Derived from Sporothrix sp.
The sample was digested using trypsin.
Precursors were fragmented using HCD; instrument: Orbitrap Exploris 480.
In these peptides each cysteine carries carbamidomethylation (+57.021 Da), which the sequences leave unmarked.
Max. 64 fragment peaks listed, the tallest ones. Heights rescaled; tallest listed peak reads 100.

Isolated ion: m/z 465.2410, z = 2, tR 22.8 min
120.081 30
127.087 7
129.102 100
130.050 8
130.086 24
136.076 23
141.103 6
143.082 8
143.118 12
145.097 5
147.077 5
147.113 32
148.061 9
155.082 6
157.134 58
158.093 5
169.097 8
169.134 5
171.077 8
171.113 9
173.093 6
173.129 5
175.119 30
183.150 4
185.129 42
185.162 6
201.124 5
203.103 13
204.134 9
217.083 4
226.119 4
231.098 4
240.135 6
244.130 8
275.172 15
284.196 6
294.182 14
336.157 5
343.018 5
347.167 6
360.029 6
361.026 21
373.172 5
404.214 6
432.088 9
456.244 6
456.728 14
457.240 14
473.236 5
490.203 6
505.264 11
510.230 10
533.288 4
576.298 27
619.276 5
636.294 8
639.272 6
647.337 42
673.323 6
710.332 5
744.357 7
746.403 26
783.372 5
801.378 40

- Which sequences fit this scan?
  KGDTAYFK, firm, 99%

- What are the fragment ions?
  120.081 (imm F), 129.102 (y1-18), 130.086 (y1-17), 136.076 (imm Y), 147.113 (y1), 169.097 (b2-17), 294.182 (y2), 336.157 (internal TAY), 456.728 (p-17^2+), 457.240 (y3), 473.236 (b5), 619.276 (b6-17), 636.294 (b6), 744.357 (y6), 783.372 (b7), 801.378 (y7)

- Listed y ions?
  y1, y2, y3, y6 and y7.

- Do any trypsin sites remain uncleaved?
  1 found, after K1.